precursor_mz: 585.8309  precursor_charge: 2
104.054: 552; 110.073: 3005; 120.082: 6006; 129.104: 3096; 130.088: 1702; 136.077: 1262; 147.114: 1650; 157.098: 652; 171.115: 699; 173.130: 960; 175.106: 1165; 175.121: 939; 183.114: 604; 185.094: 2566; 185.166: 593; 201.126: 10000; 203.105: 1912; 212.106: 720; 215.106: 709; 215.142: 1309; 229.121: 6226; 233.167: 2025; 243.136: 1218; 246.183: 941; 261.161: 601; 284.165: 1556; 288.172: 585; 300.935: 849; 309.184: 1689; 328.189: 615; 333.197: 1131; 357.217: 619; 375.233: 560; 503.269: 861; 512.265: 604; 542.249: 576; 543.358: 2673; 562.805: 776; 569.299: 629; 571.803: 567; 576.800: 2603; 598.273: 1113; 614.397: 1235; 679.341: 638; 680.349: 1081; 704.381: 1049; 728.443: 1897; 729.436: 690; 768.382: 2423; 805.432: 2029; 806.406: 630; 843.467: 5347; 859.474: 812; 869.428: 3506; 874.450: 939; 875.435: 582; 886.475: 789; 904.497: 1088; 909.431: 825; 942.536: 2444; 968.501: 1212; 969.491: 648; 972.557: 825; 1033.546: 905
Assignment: DLVDNAPSIVK (0.99)
Formula: C51H87N13O18 | Precursor error: +15.4 ppm
Fragment assignments: a2 at 201.126; b2 at 229.121; y8 at 843.467; y1-H2O at 129.104; y5 at 543.358; y9 at 942.536; y7 at 728.443; y1-NH3 at 130.088; y1 at 147.114; y6 at 614.397; y2 at 246.183; b3 at 328.189

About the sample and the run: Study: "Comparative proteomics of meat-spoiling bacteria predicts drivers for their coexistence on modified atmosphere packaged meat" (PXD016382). Sample details: material: bacterial cells; medium: meat simulation medium; time: exponential growth phase. Enzyme: trypsin. Instrument: Q Exactive HF-X, HCD.